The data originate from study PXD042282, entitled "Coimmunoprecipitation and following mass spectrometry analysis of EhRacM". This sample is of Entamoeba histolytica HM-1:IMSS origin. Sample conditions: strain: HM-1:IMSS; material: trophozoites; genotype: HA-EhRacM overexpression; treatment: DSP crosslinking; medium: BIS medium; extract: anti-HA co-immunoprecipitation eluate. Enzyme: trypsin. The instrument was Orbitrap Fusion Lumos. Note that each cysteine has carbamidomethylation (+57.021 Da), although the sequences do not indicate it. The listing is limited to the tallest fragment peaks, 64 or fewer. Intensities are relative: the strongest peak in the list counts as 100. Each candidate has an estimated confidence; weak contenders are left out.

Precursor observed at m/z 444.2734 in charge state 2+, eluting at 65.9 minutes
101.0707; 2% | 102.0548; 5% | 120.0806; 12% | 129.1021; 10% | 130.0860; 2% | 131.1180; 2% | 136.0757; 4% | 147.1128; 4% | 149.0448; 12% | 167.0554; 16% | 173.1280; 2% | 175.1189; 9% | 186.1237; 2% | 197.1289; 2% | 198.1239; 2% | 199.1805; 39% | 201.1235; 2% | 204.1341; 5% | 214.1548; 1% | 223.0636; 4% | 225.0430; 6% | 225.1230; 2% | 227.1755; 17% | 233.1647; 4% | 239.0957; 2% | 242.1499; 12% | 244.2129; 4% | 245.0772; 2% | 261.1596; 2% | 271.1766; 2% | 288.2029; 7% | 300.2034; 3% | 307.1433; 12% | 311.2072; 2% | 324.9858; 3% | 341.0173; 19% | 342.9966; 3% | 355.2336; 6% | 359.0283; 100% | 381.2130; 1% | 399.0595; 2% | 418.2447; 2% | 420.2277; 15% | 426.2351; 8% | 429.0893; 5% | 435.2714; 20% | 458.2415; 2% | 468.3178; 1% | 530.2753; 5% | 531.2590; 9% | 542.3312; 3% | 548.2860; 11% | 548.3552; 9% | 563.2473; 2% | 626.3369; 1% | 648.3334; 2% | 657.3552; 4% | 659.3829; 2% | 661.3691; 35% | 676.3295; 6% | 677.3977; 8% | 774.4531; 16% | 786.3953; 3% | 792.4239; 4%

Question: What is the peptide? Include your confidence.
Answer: IIIQICK
Confidence in the match: 99%
Close rivals: none

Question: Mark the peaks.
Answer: 147.11 (y1) | 307.14 (y2) | 420.23 (y3) | 548.29 (y4) | 661.37 (y5) | 774.45 (y6) | 227.18 (b2) | 468.32 (b4) | 129.10 (y1-H2O) | 130.09 (y1-NH3) | 530.28 (y4-H2O) | 531.26 (y4-NH3) | 199.18 (a2) | 435.27 (prec-H2O++) | 355.23 (IIQ internal) | 101.07 (imm. Q)
Further peaks fit a co-eluting peptide: KSLNVDELFIR [z=3] - 175.12 (y1) | 288.20 (y2) | 542.33 (b5) | 548.36 (y4) | 657.36 (b6) | 677.40 (y5) | 786.40 (b7) | 792.42 (y6)